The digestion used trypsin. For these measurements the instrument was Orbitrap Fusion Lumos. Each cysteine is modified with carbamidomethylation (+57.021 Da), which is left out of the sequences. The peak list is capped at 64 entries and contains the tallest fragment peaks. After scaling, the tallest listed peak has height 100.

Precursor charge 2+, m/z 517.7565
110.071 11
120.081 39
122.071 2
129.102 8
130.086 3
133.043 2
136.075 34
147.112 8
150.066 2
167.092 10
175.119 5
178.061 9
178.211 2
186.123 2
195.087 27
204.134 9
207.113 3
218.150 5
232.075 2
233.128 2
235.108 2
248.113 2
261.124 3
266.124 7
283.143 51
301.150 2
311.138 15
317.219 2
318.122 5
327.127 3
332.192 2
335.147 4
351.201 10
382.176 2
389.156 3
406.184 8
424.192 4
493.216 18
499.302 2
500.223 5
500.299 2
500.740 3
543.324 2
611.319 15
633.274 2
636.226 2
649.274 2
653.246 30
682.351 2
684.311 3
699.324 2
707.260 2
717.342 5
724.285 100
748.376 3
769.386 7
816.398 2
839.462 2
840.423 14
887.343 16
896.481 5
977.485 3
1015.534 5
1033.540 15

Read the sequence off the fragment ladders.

The precursor's neutral mass is 1033.498 Da, given m/z 517.7565 and charge 2+.

y series, C-terminal residue first, counted from water plus a proton (19.018):
y1 147.112: +128.094 = K
y2 204.134: +57.022 = G
y3 351.201: +147.067 = F
y5 611.319: +260.118 = a gap that fits L/I + M(+15.99), or P + Y (order open)
y6 682.351: +71.032 = A
y7 769.386: +87.035 = S
y8 840.423: +71.037 = A
y9 977.485: +137.062 = H
Difference between MH+ and the last y ion: 57.02 = G

Here is the b series, read from the N-terminus and starting from a proton (1.007):
b2 195.087: +194.080 = a gap that fits G + H (order open)
b3 266.124: +71.037 = A
b5 424.192: +158.068 = a gap that fits A + S, or G + T (order open)
b7 684.311: +260.119 = a gap that fits L/I + M(+15.99), or P + Y (order open)
Taking water and the last b ion from MH+ leaves 332.18 = an unresolved gap

Result: GHASA[260.119]FGK, incomplete where a mass is shown.

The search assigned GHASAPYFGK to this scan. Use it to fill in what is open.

- PY: calculated 260.116, observed 260.119
Total: 1033.498 Da calculated, 1033.498 Da from the precursor.

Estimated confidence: very high
Assignments: 147.112: y1, 204.134: y2, 351.201: y3, 611.319: y5, 682.351: y6, 769.386: y7, 840.423: y8, 977.485: y9, 195.087: b2, 266.124: b3, 424.192: b5, 261.124: b6 2+, 684.311: b7, 129.102: y1-H2O, 130.086: y1-NH3, 186.123: y2-H2O, 248.113: b3-H2O, 335.147: b4-H2O, 406.184: b5-H2O, 167.092: a2, 110.071: H immonium, 120.081: F immonium, 136.075: Y immonium
Apparently also in the isolation window: FYACSACR, charge 2, m/z 517.71; its peaks: 175.119: y1, 311.138: b2, 382.176: b3, 493.216: y4, 653.246: y5, 724.285: y6, 887.343: y7